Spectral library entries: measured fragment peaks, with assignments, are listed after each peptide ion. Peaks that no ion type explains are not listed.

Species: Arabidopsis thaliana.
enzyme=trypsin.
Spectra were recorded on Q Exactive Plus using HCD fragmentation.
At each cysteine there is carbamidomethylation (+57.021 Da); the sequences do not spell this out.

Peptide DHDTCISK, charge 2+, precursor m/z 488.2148
110.071	25	imm H
129.102	100	y1-H2O
130.086	18	y1-NH3
133.043	5	imm C(cam)
147.113	20	y1
216.134	5	y2-H2O
225.098	13	a2
234.145	14	y2
253.092	31	b2
368.119	5	b3
608.305	6	y5
629.196	8	b5
723.327	12	y6
Chance of being right: 98%

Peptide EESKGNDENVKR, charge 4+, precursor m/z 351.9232
102.056	75	a1
112.088	11	imm R-NH3
175.119	100	y1
201.645	18	y3^2
241.082	13	b2-H2O
258.667	20	y4^2
303.214	56	y2
314.182	47	y5-H2O^2
323.188	34	y5^2
380.704	18	y6^2
402.282	42	y3
437.724	14	y7^2
457.720	17	y8-NH3^2
466.234	32	y8^2
499.297	22	y4-NH3
516.325	49	y4
628.340	14	y5-NH3
645.368	22	y5
760.397	22	y6
Chance of being right: 99%

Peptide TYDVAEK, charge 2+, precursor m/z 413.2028
101.108	1	imm K
102.055	3	imm E
129.102	25	y1-H2O
130.086	13	y1-NH3
136.076	42	imm Y
143.118	3	internal-VA-CO
147.113	28	y1
171.112	4	internal-VA
173.092	3	internal-AE-CO
187.107	18	internal-DV-CO
201.086	10	internal-AE
215.102	23	internal-DV
237.123	100	a2
247.107	1	b2-H2O
251.102	2	internal-YD-CO
258.144	21	y2-H2O
265.118	5	b2
276.155	15	y2
279.097	8	internal-YD
286.139	17	internal-DVA
300.155	1	internal-VAE
329.182	1	y3-H2O
347.192	26	y3
362.133	1	b3-H2O
378.166	5	internal-YDV
380.145	4	b3
415.182	3	internal-DVAE
446.260	14	y4
543.275	1	y5-H2O
544.264	1	y5-NH3
561.287	27	y5
724.351	7	y6
Chance of being right: 99%

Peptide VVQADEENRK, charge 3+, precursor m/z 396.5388
101.071	19	imm Q
102.056	17	imm E
112.087	10	imm R-NH3
129.103	45	y1-H2O
130.087	11	y1-NH3
147.113	16	y1
171.149	100	a2
199.145	16	b2
264.647	5	y4-H2O^2
303.213	5	y2
329.170	29	y5-H2O^2
338.174	10	y5^2
386.685	6	y6-H2O^2
400.232	12	y3-NH3
417.258	28	y3
431.206	8	y7^2
486.232	31	y8-H2O^2
486.726	38	y8-NH3^2
495.230	4	y8^2
528.288	9	y4-H2O
529.236	5	internal-EENR
546.303	27	y4
657.330	9	y5-H2O
658.319	5	y5-NH3
675.340	32	y5
772.355	5	y6-H2O
790.369	31	y6
861.406	41	y7
Chance of being right: 99%

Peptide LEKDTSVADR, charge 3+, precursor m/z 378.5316
102.055	13	imm E
112.087	12	imm R-NH3
129.112	5	imm R
157.108	4	y1-H2O
158.092	23	y1-NH3
175.119	100	y1
215.139	13	a2
240.134	17	internal-SVA-H2O
243.133	5	b2
258.144	6	internal-SVA
273.119	9	y2-NH3
290.147	15	y2
344.157	5	y3-NH3
361.183	86	y3
446.224	5	y8^2
460.250	24	y4
547.282	12	y5
648.330	12	y6
656.322	4	b6-H2O
763.358	14	y7
Chance of being right: 99%

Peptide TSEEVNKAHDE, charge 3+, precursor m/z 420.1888
102.055	30	imm E
110.072	100	imm H
130.050	12	y1-H2O
148.060	6	y1
161.093	22	a2
171.077	15	b2-H2O
189.087	53	b2
245.078	6	y2-H2O
263.087	11	y2
324.129	4	internal-AHD
328.115	5	internal-SEE-H2O
346.124	14	internal-SEE
400.146	32	y3
406.698	5	y7^2
451.241	8	internal-NKAH
462.216	10	y8-H2O^2
471.183	16	y4
599.277	11	y5
696.290	4	y6-NH3
713.322	16	y6
812.393	9	y7
Chance of being right: 99%